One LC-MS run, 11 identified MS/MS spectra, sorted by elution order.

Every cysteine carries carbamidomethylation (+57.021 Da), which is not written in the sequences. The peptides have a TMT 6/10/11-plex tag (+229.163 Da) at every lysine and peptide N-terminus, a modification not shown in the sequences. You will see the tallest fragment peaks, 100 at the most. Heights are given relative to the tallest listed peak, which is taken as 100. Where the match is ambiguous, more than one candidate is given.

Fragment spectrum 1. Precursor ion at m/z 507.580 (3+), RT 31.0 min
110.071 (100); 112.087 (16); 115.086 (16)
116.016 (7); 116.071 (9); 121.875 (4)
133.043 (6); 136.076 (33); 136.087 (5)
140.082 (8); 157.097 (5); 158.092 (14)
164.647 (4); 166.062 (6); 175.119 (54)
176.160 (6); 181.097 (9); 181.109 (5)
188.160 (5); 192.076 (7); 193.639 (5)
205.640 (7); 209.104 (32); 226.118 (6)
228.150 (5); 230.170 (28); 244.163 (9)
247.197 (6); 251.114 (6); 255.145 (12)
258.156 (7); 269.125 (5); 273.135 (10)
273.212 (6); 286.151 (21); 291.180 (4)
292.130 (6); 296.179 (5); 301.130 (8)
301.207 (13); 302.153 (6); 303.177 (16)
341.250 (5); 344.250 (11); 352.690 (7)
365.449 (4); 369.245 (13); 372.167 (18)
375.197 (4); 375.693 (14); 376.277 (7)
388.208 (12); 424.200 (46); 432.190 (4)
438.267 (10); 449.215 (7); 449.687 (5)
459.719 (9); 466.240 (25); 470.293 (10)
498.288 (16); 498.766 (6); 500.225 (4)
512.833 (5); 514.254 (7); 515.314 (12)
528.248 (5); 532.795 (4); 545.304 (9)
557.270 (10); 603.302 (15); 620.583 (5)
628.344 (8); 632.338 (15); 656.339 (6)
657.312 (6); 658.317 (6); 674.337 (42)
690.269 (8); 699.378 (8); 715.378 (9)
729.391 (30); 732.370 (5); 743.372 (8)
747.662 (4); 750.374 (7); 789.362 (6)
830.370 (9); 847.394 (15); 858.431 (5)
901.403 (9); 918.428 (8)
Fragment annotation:
- 175.119: y1
- 303.177: y2
- 466.240: y3
- 603.302: y4
- 302.153: y4^2
- 674.337: y5
- 789.362: y6
- 193.639: b1^2
- 515.314: b2
- 732.370: b4
- 847.394: b5
- 424.200: b5^2
- 918.428: b6
- 459.719: b6^2
- 528.248: b7^2
- 158.092: y1-17
- 286.151: y2-17
- 449.215: y3-17
- 657.312: y5-17
- 498.288: b2-17
- 658.317: b3-17
- 830.370: b5-17
- 901.403: b6-17
- 181.109: AH-28 internal
- 209.104: AH internal
- 273.135: HY-28 internal
- 292.130: YQ internal
- 301.130: HY internal
- 372.167: AHY internal
- 500.225: AHYQ internal
- 110.071: imm H
- 112.087: imm R-17
- 133.043: imm C(cam)
- 136.076: imm Y
- 230.170: tag ion
Match: RECGN[Deamidated]AHYQR - firm
Elemental formula: C59[13C]4H98N21[15N]O20S
Order taken from the database: C3-G4

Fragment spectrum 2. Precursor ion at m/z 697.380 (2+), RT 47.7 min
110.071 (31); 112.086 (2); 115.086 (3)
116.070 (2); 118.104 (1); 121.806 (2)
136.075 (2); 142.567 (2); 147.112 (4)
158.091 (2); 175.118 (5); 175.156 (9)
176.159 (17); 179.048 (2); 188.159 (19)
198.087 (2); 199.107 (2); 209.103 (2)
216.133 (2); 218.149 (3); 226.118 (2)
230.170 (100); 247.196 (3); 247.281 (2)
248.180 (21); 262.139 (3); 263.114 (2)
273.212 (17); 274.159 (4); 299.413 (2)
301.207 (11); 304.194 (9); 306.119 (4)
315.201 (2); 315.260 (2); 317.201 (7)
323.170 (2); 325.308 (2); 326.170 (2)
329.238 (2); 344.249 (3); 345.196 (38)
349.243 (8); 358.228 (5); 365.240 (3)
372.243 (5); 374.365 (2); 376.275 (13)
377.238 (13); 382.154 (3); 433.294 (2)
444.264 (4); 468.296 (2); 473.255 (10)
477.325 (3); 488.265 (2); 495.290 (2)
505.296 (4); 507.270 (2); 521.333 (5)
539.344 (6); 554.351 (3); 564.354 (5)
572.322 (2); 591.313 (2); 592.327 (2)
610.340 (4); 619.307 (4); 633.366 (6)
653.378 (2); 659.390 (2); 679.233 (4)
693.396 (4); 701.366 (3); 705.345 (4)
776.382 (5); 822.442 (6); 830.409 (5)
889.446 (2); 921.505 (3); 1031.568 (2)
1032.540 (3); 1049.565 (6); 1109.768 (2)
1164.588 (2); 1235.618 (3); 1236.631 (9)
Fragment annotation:
- 376.275: y1
- 477.325: y2
- 564.354: y3
- 693.396: y4
- 822.442: y5
- 921.505: y6
- 1049.565: y7
- 345.196: b1
- 473.255: b2
- 572.322: b3
- 701.366: b4
- 830.409: b5
- 1032.540: y7-17
- 317.201: a1
- 230.170: tag ion
Match: N[Deamidated]QVEESTK - firm
Elemental formula: C53[13C]8H102N12[15N]2O22
Order taken from the database: none

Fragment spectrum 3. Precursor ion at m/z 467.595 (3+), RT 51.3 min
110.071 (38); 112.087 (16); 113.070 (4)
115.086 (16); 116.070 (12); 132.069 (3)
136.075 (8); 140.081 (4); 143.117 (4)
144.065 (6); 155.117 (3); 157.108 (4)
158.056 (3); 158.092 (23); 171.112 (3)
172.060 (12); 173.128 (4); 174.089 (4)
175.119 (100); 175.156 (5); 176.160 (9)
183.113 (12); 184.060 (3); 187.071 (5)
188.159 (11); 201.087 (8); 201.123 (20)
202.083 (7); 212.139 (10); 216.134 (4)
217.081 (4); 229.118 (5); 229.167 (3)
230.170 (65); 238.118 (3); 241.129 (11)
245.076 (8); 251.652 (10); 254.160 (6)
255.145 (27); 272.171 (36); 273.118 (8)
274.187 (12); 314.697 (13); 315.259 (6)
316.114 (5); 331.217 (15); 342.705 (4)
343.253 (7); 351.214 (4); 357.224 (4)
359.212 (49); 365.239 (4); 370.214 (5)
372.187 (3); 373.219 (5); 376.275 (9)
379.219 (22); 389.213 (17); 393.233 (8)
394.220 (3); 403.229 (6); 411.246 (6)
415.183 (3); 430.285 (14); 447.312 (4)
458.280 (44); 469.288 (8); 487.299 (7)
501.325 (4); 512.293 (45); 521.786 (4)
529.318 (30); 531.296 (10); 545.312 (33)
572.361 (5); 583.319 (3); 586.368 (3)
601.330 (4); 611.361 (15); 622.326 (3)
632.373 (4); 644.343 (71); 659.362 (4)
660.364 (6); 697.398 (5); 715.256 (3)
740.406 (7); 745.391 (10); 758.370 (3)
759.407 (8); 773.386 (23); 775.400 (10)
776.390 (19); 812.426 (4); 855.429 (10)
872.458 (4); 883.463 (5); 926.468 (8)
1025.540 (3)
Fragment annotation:
- 175.119: y1
- 272.171: y2
- 314.697: y5^2
- 379.219: y6^2
- 521.786: y9^2
- 359.212: b1
- 458.280: b2
- 529.318: b3
- 644.343: b4
- 773.386: b5
- 872.458: b6
- 157.108: y1-18
- 158.092: y1-17
- 254.160: y2-18
- 255.145: y2-17
- 411.246: y3-17
- 512.293: y4-17
- 611.361: y5-17
- 740.406: y6-17
- 370.214: y6-18^2
- 855.429: y7-17
- 926.468: y8-17
- 1025.540: y9-17
- 331.217: a1
- 430.285: a2
- 501.325: a3
- 745.391: a5
- 143.117: VA-28 internal
- 171.112: VA internal
- 173.128: VT-28 internal
- 183.113: VT-18 internal
- 187.071: AD internal
- 201.123: VT internal
- 217.081: DE-28 internal
- 229.118: EV internal
- 245.076: DE internal
- 316.114: ADE internal
- 357.224: VTR internal
- 415.183: VADE internal
- 112.087: imm R-17
- 230.170: tag ion
Match: EVADEVTRPR - firm
Elemental formula: C56[13C]4H102N17[15N]O20
Order taken from the database: T7-R8

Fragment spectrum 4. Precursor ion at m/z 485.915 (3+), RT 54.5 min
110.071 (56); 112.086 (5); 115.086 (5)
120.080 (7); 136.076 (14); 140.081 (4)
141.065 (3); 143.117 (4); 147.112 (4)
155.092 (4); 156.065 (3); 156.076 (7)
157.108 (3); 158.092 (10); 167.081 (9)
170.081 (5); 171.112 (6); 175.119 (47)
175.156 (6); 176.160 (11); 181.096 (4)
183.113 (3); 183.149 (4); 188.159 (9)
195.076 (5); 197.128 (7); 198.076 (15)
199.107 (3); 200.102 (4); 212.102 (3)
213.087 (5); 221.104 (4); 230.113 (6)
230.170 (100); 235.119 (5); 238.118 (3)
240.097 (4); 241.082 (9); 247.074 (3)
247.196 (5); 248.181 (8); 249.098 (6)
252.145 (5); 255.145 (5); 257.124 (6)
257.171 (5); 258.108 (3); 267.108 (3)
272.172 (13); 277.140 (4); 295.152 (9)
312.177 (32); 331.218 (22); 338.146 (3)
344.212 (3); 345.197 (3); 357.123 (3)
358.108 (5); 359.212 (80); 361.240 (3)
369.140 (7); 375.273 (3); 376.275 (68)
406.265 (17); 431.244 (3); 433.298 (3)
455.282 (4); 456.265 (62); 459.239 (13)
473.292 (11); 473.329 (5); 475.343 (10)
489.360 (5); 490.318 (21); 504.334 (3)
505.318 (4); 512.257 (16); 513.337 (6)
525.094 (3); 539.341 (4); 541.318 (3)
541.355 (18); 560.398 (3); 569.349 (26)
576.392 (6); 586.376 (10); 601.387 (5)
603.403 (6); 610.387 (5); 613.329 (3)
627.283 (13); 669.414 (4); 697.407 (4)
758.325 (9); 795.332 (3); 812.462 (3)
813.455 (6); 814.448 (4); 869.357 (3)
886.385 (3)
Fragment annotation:
- 175.119: y1
- 312.177: y2
- 512.257: y4
- 627.283: y5
- 758.325: y6
- 886.385: y7
- 359.212: b1
- 456.265: b2
- 569.349: b3
- 697.407: b4
- 157.108: y1-18
- 158.092: y1-17
- 295.152: y2-17
- 869.357: y7-17
- 331.218: a1
- 541.355: a3
- 669.414: a4
- 338.146: AEH internal
- 110.071: imm H
- 112.086: imm R-17
- 230.170: tag ion
Match: EPIQMDAEHR via the M+1 peak - firm
Elemental formula: C58[13C]4H100N17[15N]O20S
Order taken from the database: A7-E8

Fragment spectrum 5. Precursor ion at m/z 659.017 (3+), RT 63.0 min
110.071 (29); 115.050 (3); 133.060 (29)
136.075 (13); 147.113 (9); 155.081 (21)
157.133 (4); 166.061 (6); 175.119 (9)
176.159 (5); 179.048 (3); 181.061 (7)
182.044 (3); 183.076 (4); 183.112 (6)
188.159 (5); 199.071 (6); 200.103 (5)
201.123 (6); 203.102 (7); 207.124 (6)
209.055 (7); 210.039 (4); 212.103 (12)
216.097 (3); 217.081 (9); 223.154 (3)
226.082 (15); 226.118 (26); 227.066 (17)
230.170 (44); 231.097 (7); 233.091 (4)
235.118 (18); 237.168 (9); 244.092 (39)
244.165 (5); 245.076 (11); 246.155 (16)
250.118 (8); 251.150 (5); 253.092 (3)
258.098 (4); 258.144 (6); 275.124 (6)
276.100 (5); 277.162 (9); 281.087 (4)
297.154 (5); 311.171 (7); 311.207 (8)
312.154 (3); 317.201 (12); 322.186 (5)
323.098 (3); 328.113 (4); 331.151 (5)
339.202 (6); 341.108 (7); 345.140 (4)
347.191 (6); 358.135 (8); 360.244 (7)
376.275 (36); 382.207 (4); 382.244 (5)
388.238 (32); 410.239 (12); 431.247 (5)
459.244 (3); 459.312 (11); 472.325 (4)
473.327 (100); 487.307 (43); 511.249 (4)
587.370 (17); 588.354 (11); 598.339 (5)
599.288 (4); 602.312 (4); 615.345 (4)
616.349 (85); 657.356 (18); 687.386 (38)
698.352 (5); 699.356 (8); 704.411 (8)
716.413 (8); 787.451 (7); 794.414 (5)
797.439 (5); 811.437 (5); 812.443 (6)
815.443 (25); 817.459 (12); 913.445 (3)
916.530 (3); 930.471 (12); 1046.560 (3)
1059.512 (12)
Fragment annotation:
- 376.275: y1
- 473.327: y2
- 237.168: y2^2
- 587.370: y3
- 716.413: y4
- 817.459: y5
- 916.530: y6
- 317.201: b1
- 388.238: b2
- 487.307: b3
- 616.349: b4
- 687.386: b5
- 815.443: b6
- 930.471: b7
- 1059.512: b8
- 598.339: b4-18
- 797.439: b6-18
- 913.445: b7-17
- 360.244: a2
- 459.312: a3
- 588.354: a4
- 787.451: a6
- 183.112: VT-18 internal
- 200.103: AQ internal
- 201.123: VT internal
- 203.102: TE-28 internal
- 212.103: NP internal
- 216.097: QN[Deamidated]-28 internal
- 217.081: N[Deamidated]E-28 internal
- 227.066: N[Deamidated]E-18 internal
- 231.097: TE internal
- 244.092: QN[Deamidated] internal
- 245.076: N[Deamidated]E internal
- 345.140: TEN internal
- 230.170: tag ion
Match: SAVEAQN[Deamidated]EVTENPK - firm
Elemental formula: C78[13C]8H141N19[15N]2O31
Order taken from the database: none

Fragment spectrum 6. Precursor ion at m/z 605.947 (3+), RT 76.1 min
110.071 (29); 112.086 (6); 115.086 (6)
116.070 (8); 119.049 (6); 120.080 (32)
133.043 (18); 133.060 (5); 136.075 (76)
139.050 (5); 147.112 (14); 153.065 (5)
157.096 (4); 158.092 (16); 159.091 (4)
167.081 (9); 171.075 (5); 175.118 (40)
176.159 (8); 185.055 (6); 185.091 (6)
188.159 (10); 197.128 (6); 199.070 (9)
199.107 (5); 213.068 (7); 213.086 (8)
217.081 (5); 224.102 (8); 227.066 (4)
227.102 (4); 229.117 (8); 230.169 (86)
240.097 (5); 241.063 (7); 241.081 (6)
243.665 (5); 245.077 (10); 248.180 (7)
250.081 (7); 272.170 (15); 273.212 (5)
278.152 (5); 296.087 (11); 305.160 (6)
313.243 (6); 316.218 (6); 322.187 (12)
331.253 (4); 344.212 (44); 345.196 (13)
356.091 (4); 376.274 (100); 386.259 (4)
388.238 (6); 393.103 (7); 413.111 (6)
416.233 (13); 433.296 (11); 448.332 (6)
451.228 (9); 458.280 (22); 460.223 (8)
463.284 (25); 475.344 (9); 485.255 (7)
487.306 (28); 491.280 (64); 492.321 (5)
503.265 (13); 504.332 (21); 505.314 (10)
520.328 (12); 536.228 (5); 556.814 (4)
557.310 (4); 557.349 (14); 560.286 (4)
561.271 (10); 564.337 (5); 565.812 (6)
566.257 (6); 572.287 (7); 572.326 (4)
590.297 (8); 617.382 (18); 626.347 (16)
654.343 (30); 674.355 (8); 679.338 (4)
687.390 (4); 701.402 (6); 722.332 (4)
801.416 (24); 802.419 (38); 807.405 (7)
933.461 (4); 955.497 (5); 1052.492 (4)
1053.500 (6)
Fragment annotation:
- 175.118: y1
- 322.187: y2
- 451.228: y3
- 566.257: y4
- 679.338: y5
- 807.405: y6
- 345.196: b1
- 416.233: b2
- 503.265: b3
- 590.297: b4
- 158.092: y1-17
- 305.160: y2-17
- 485.255: b3-18
- 572.287: b4-18
- 388.238: a2
- 112.086: imm R-17
- 120.080: imm F
- 133.043: imm C(cam)
- 230.169: tag ion
Match: DASSCQEQLDEFR via the M+2 peak - firm
Elemental formula: C71[13C]4H117N20[15N]O29S
Order taken from the database: C5-E7

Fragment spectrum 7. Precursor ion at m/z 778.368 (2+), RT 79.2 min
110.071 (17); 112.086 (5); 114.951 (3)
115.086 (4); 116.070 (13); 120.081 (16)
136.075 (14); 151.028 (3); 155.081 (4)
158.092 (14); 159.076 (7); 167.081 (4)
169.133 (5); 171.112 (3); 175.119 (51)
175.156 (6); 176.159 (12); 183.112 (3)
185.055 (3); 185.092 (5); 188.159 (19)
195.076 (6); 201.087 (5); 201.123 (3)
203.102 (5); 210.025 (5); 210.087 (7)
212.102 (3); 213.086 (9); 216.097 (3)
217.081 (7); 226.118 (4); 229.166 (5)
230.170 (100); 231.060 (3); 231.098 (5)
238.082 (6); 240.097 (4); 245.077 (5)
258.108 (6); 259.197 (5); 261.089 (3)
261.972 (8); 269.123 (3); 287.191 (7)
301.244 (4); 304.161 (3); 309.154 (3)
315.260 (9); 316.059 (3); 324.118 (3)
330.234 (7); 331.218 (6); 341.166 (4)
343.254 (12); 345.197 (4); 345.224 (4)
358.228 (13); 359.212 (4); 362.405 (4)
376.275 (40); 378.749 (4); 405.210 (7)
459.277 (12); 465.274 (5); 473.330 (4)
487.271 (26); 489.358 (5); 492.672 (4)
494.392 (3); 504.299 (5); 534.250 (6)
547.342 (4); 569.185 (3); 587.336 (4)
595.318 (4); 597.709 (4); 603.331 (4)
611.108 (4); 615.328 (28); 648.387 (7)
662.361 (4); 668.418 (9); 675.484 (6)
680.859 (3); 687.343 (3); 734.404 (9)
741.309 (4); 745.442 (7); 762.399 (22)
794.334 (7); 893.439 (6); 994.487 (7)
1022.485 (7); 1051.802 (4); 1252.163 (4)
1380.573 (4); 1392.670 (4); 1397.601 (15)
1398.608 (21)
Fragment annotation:
- 175.119: y1
- 304.161: y2
- 405.210: y3
- 534.250: y4
- 794.334: y6
- 287.191: b1
- 358.228: b2
- 487.271: b3
- 615.328: b4
- 762.399: b5
- 893.439: b6
- 1022.485: b7
- 158.092: y1-17
- 259.197: a1
- 330.234: a2
- 459.277: a3
- 587.336: a4
- 734.404: a5
- 994.487: a7
- 112.086: imm R-17
- 120.081: imm F
- 230.170: tag ion
Match: GAEQFMEETER - firm
Elemental formula: C62[13C]4H103N16[15N]O24S
Specificity: one end was not made by the enzyme
Order taken from the database: none

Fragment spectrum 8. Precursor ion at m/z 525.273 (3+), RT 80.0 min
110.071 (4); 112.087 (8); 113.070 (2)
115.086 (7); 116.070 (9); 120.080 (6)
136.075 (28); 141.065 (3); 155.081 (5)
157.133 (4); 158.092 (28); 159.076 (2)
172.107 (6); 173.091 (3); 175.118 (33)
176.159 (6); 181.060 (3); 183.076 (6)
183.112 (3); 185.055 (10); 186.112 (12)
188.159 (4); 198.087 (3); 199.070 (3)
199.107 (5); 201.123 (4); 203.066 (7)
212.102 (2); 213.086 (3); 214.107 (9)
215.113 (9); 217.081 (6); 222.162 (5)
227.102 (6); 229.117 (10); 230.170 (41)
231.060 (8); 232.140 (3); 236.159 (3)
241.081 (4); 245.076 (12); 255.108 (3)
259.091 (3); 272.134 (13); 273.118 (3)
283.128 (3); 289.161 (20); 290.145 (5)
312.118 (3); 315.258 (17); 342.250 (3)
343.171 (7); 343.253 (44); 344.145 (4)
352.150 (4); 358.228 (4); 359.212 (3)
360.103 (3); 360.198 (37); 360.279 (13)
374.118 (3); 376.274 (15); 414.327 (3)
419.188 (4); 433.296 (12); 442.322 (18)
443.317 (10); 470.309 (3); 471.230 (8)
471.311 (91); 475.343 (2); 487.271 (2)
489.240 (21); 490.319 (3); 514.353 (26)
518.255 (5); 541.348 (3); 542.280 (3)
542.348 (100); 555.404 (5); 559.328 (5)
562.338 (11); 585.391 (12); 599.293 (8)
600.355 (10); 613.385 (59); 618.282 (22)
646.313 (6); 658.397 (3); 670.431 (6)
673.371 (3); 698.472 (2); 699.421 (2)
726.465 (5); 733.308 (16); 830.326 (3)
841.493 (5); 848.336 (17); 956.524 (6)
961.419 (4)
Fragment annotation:
- 175.118: y1
- 232.140: y2
- 289.161: y3
- 360.198: y4
- 489.240: y5
- 618.282: y6
- 733.308: y7
- 848.336: y8
- 961.419: y9
- 343.253: b1
- 471.311: b2
- 542.348: b3
- 613.385: b4
- 726.465: b5
- 841.493: b6
- 956.524: b7
- 158.092: y1-17
- 215.113: y2-17
- 272.134: y3-17
- 343.171: y4-17
- 471.230: y5-18
- 830.326: y8-18
- 315.258: a1
- 443.317: a2
- 514.353: a3
- 585.391: a4
- 698.472: a5
- 201.123: LD-28 internal
- 203.066: DD-28 internal
- 217.081: DE-28 internal
- 229.117: LD internal
- 231.060: DD internal
- 241.081: EE-18 internal
- 245.076: DE internal
- 259.091: EE internal
- 344.145: LDD internal
- 360.103: DDE internal
- 374.118: DEE internal
- 112.087: imm R-17
- 230.170: tag ion
Match: LQAALDDEEAGGR - firm
Elemental formula: C62[13C]4H109N18[15N]O25
Order taken from the database: none

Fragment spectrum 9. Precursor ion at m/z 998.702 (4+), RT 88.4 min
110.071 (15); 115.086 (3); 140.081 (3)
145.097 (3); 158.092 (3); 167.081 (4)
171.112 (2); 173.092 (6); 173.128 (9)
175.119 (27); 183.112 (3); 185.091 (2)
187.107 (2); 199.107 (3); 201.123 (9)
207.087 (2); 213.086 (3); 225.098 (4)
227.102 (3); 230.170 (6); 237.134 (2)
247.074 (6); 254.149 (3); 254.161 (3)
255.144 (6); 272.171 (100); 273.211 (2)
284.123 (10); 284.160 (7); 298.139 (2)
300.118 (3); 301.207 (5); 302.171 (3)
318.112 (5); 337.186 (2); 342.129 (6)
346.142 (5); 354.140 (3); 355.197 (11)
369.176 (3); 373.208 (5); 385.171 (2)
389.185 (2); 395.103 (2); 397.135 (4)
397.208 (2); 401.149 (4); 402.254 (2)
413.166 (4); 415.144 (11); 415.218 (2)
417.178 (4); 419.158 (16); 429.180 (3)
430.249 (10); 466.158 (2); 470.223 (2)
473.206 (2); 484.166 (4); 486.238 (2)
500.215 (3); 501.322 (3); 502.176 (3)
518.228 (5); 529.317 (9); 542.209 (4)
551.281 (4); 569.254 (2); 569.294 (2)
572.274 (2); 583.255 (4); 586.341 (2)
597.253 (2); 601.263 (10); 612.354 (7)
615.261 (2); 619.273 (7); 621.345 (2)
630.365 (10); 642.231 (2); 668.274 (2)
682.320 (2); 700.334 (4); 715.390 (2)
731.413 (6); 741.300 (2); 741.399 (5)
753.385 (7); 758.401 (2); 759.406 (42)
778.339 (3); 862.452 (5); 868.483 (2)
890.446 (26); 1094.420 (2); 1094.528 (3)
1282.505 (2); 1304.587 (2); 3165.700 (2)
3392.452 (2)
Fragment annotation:
- 175.119: y1
- 272.171: y2
- 753.385: y7
- 301.207: b1
- 430.249: b2
- 529.317: b3
- 630.365: b4
- 759.406: b5
- 890.446: b6
- 1304.587: b10
- 158.092: y1-17
- 254.161: y2-18
- 255.144: y2-17
- 612.354: b4-18
- 741.399: b5-18
- 273.211: a1
- 402.254: a2
- 501.322: a3
- 731.413: a5
- 862.452: a6
- 171.112: AV internal
- 173.128: VT-28 internal
- 183.112: VT-18 internal
- 185.091: PN[Deamidated]-28 internal
- 187.107: VS internal
- 199.107: PT internal
- 201.123: VT internal
- 207.087: SH-18 internal
- 213.086: PN[Deamidated] internal
- 225.098: SH internal
- 227.102: PE internal
- 237.134: VH internal
- 284.123: PAD internal
- 300.118: PN[Deamidated]S internal
- 342.129: PED internal
- 354.140: SHE internal
- 385.171: TPAD internal
- 413.166: PEDA internal
- 415.144: PN[Deamidated]SD internal
- 502.176: PN[Deamidated]SDS internal
- 542.209: PEDAE internal
- 615.261: PN[Deamidated]SDSL internal
- 110.071: imm H
- 230.170: tag ion
Match: AEVTEMPN[Deamidated]SDSLPEDAEVHCDSAAVSHEPTPADPR via the M+1 peak - good
Elemental formula: C162[13C]4H257N44[15N]O65S2
Order taken from the database: P7-D10, S11-E28, P29-D33

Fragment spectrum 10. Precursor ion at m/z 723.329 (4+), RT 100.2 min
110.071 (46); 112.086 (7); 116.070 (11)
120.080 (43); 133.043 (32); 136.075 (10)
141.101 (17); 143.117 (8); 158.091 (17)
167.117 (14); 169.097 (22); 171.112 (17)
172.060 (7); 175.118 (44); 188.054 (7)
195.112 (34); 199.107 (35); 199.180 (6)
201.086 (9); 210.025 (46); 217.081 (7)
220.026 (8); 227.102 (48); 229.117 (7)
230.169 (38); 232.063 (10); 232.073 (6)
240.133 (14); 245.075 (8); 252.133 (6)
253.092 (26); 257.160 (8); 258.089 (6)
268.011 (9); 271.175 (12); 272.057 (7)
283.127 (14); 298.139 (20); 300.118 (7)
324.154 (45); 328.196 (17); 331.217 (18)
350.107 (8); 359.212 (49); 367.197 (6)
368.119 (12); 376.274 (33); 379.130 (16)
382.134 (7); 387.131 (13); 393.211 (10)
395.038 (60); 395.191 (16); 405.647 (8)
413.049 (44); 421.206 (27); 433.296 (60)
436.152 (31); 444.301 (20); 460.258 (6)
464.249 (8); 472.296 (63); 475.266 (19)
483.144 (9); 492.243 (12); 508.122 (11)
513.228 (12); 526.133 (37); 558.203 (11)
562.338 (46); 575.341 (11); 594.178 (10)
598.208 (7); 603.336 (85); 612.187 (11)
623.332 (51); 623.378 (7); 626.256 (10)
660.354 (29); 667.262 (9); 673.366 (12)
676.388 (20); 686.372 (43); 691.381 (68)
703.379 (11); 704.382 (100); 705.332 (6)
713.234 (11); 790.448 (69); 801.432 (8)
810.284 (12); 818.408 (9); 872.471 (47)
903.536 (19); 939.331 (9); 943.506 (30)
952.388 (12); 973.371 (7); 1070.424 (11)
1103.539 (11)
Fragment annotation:
- 513.228: y4
- 973.371: y8
- 1070.424: y9
- 359.212: b1
- 472.296: b2
- 603.336: b3
- 704.382: b4
- 801.432: b5
- 872.471: b6
- 943.506: b7
- 1103.539: b8
- 686.372: b4-18
- 331.217: a1
- 444.301: a2
- 575.341: a3
- 676.388: a4
- 240.133: PAA internal
- 298.139: PEA internal
- 324.154: PEP internal
- 368.119: DDH internal
- 382.134: HDE internal
- 387.131: CPE internal
- 395.191: PPEA internal
- 421.206: PEPP internal
- 483.144: DDHD internal
- 492.243: PPPEA internal
- 558.203: PTEDD internal
- 626.256: PAACPE internal
- 110.071: imm H
- 133.043: imm C(cam)
- 230.169: tag ion
Match: ELMTPAACPEPPPEAPTEDDHDEL - good
Elemental formula: C120[13C]4H189N28[15N]O46S2
Specificity: one end was not made by the enzyme
Order taken from the database: P9-A15, T17-D20, H21-L24

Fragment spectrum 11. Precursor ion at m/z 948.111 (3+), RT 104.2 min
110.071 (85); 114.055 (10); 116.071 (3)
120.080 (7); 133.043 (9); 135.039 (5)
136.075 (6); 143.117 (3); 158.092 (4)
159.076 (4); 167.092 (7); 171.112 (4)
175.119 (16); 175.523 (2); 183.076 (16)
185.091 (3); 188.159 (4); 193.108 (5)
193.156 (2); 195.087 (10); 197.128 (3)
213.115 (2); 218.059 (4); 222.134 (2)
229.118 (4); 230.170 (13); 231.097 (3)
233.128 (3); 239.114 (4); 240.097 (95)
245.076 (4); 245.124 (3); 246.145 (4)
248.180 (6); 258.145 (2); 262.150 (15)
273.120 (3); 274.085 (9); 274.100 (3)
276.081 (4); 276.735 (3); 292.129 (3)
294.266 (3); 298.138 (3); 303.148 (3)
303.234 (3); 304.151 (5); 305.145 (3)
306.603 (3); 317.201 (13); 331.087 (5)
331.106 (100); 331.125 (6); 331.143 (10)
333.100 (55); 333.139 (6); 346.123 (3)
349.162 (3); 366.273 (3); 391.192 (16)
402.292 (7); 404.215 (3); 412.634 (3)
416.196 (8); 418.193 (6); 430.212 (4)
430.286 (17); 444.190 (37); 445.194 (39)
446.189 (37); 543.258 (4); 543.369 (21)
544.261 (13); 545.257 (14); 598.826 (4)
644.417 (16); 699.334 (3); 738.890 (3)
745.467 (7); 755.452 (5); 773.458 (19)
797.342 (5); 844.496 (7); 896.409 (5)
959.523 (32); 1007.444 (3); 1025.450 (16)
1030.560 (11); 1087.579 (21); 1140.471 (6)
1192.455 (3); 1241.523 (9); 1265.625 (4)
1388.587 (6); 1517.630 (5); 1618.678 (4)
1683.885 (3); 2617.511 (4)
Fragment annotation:
- 175.119: y1
- 262.150: y2
- 391.192: y3
- 797.342: y6
- 896.409: y7
- 1025.450: y8
- 1140.471: y9
- 1241.523: y10
- 1388.587: y11
- 1517.630: y12
- 1618.678: y13
- 317.201: b1
- 430.286: b2
- 543.369: b3
- 644.417: b4
- 773.458: b5
- 844.496: b6
- 959.523: b7
- 1030.560: b8
- 1087.579: b9
- 158.092: y1-17
- 245.124: y2-17
- 1007.444: y8-18
- 755.452: b5-18
- 402.292: a2
- 745.467: a5
- 346.123: TDE internal
- 445.194: TDEV internal
- 110.071: imm H
- 120.080: imm F
- 136.075: imm Y
- 230.170: tag ion
Match: SLLTEADAGHTEFTDEVYQN[Deamidated]ESR - good
Elemental formula: C118[13C]4H185N30[15N]O47
Order taken from the database: Y18-N20

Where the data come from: Derived from Homo sapiens. Digestion: trypsin. MS instrument: Q Exactive.